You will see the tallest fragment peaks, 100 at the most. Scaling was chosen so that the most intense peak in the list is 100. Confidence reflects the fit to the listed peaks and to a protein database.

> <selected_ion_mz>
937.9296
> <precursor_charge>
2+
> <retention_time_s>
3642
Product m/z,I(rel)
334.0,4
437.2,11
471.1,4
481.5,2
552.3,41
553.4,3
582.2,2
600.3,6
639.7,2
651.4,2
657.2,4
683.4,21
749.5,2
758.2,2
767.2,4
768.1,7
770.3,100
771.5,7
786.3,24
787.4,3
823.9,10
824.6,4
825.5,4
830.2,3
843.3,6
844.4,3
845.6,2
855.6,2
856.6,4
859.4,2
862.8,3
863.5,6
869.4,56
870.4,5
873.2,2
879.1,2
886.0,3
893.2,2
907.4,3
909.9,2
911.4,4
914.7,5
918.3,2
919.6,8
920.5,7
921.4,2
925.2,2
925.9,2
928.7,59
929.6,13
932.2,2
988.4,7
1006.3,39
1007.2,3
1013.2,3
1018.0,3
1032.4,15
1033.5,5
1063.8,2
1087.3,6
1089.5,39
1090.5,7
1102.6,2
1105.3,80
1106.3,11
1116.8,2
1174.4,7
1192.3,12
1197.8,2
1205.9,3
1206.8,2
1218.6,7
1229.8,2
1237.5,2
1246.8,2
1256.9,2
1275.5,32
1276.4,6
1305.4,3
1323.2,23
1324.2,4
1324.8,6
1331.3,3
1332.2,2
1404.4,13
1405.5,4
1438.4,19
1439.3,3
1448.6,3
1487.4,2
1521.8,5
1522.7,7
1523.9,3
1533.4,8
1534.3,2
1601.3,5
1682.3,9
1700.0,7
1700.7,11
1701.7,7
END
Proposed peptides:
#1 VEIEEGEGYVSMDYVR, probability 0.99
Theoretical neutral mass: 1873.8404 Da | Precursor mass error: +2.3 ppm | Intensity explained: 81% | Cleavages seen: 13 of 15 | Protein: Cell wall-associated hydrolase, NlpC family (SAMN02745229_03525, A0A1M6DH98) | Location: 243-258 | Taxon: Butyrivibrio fibrisolvens | Neutral mass: 1873.845 Da | Residues whose order the peaks leave open: V1-E2, Y14-V15
Identified fragments:
437.2: y3
471.1: b4
552.3: y4
553.4: y4 M+1
582.2: b5-H2O
600.3: b5
657.2: b6
683.4: y5
767.2: y13(2+)
768.1: b7-H2O
770.3: y6
771.5: y6 M+1
786.3: b7
787.4: b7 M+1
823.9: y14(2+)
843.3: b8
844.4: b8 M+1
869.4: y7
870.4: y7 M+1
928.7: precursor-H2O(2+)
988.4: b9-H2O
1006.3: b9
1007.2: b9 M+1
1032.4: y8
1033.5: y8 M+1
1087.3: b10-H2O
1089.5: y9
1090.5: y9 M+1
1105.3: b10
1106.3: b10 M+1
1174.4: b11-H2O
1192.3: b11
1218.6: y10
1275.5: y11
1276.4: y11 M+1
1305.4: b12-H2O
1323.2: b12
1324.2: b12 M+1
1404.4: y12
1405.5: y12 M+1
1438.4: b13
1439.3: b13 M+1
1533.4: y13
1534.3: y13 M+1
1700.7: b15
1701.7: b15 M+1

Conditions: Recorded for this sample: medium: YCFA medium. The digest was prepared with trypsin. Peptide fragmentation: CID. Fragment masses are of low resolution, good to about 0.5 m/z.